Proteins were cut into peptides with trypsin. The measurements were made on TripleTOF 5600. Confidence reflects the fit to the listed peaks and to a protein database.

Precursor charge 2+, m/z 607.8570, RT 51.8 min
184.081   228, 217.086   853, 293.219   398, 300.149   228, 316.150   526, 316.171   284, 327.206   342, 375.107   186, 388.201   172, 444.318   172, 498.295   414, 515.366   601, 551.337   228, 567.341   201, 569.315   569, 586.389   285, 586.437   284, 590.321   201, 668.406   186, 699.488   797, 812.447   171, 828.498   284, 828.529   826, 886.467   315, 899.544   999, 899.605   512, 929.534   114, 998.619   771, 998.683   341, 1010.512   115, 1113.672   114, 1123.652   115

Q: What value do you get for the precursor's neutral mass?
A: Multiplying (m/z − 1.00728) by 2 gives a neutral mass of 1213.699 Da.

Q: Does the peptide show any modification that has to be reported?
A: No, none to report.

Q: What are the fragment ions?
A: 444.318 (y4) | 515.366 (y5) | 586.389 (y6) | 699.488 (y7) | 828.529 (y8) | 899.544 (y9) | 998.619 (y10) | 1113.672 (y11) | 217.086 (b2) | 316.150 (b3)

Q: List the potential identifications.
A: TDVAELAALLAK, probability 99%

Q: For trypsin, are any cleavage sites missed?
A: No, none.

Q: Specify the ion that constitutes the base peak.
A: The ion observed at m/z 899.544 is y9. It represents the last 9 residues (AELAALLAK), charge 1+.